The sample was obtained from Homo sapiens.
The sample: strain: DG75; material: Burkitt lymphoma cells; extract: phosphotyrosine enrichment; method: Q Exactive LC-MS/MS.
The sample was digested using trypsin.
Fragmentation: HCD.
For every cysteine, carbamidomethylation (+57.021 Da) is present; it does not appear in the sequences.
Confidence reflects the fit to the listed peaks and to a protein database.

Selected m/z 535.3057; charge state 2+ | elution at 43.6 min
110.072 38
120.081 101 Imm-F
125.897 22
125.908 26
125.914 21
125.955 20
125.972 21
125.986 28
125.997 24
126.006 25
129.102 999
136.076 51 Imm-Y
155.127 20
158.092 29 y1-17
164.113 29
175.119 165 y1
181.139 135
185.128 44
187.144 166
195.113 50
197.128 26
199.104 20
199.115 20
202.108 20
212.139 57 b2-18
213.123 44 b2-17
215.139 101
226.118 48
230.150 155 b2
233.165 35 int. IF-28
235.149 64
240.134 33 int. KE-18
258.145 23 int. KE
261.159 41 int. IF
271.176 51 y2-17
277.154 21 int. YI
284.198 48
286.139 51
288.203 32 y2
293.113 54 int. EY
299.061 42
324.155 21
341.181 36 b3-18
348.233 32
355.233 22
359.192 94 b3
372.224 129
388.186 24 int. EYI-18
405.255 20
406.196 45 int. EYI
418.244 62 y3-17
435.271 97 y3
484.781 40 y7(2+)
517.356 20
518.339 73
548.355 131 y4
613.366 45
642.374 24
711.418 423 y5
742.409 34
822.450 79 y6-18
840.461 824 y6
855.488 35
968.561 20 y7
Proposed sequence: TKEYIFLR - 99%
PTMs: none; Formula: C51H80N12O13; Calculated monoisotopic mass: 1068.5968 Da; Matched intensity: 52%; Bond coverage: 7 of 7; Protein: Probable helicase with zinc finger domain (HELZ, P42694); Protein positions: 563-570; Species: Homo sapiens; Neutral mass: 1068.597 Da; Stretches of unproven order: none